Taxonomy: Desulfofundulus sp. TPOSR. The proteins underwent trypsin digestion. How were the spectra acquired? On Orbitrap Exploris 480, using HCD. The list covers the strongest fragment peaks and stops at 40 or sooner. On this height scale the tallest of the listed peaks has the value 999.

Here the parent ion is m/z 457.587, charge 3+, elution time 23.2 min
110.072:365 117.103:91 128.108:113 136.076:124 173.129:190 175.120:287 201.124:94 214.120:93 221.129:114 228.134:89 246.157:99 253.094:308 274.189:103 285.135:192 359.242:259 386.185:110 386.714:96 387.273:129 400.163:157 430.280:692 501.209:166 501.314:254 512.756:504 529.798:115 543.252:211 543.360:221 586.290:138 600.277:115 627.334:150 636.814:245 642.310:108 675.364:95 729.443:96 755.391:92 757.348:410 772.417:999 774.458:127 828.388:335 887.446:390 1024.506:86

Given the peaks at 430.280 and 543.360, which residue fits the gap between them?
Observed difference: 113.080. Matching residue: leucine or isoleucine (L/I). Residue mass: 113.084.

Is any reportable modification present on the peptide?
Modifications to report: none.

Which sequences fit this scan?
AREEGVDALALAR 99%

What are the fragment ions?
[(175.120, "y1"), (246.157, "y2"), (359.242, "y3"), (430.280, "y4"), (543.252, "b5"), (543.360, "y5"), (757.348, "b7"), (828.388, "b8")]
Likely also present: VTFHDPC[Propionamide]NLVR/3 at m/z 457.90, with b2 201.124, y2 274.189, y3 387.273, y4 501.314, b5 600.277, y5 675.364, y6 772.417, y7 887.446, y8 1024.506